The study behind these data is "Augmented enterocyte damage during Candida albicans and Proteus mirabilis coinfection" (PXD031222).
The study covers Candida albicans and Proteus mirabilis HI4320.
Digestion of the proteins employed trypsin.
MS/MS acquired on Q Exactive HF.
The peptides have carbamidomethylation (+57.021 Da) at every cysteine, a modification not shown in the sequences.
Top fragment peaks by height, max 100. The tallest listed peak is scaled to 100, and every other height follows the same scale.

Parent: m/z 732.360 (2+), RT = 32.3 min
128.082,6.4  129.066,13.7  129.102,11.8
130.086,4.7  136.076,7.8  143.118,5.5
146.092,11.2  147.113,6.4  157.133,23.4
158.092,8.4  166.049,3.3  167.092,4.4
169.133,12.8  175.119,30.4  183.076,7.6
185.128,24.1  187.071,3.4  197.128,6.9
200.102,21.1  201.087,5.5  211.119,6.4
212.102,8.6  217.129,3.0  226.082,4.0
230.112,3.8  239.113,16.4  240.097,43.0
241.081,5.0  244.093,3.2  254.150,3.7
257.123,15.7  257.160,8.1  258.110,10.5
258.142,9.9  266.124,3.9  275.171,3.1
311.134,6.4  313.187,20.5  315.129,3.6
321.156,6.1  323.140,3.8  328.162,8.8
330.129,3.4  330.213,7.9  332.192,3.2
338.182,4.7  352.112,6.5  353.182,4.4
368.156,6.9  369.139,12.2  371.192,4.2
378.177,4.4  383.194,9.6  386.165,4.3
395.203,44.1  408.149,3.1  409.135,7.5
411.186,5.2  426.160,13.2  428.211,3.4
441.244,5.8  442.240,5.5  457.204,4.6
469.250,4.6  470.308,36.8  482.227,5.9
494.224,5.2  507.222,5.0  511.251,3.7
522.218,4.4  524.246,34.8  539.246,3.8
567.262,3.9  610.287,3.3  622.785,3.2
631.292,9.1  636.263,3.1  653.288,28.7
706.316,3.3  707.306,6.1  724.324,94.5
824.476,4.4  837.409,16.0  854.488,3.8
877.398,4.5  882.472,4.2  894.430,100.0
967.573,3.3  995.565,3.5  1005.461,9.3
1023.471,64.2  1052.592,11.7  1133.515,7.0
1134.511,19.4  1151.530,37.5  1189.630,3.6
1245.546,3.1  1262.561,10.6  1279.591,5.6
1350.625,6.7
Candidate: IAQQEGIAEEGYR
Probability: 0.99
PTMs: none
Formula: C62H98N18O23
Theoretical neutral mass: 1462.7052 Da
Explained intensity: 69%
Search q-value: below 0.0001
Neutral mass: 1462.705 Da
Stretches of unproven order: none
Fragment ions:
immonium Y: 136.076
a2: 157.133
y1-NH3: 158.092
y1: 175.119
int. AE-H2O: 183.076
b2: 185.128
int. EG: 187.071
int. AQ: 200.102
int. AE: 201.087
int. QE-CO: 230.112
int. QE-H2O: 240.097
int. QQ: 257.123
int. QE: 258.110
b3: 313.187
int. QEG: 315.129
y2-NH3: 321.156
int. AQQ: 328.162
int. AEE: 330.129
y2: 338.182
int. QQE-H2O: 368.156
int. EGIA: 371.192
y3-NH3: 378.177
int. QQE: 386.165
y3: 395.203
int. QEGI: 428.211
b4: 441.244
int. AQQE: 457.204
y4-NH3: 507.222
y4: 524.246
y10-H2O++: 567.262
b6-NH3: 610.287
y11-H2O++: 631.292
y5-NH3: 636.263
y5: 653.288
y6-H2O: 706.316
y6: 724.324
y7: 837.409
y8-NH3: 877.398
y8: 894.430
y9-H2O: 1005.461
y9: 1023.471
y10-H2O: 1133.515
y10-NH3: 1134.511
y10: 1151.530
y11-NH3: 1262.561
y11: 1279.591
y12: 1350.625
Another precursor seems to contribute: LDGRPVMIIGHQK, charge 2, m/z 732.41; its peaks: y1 147.113, y2 275.171, b4 442.240, y4 469.250, b9 995.565, b10 1052.592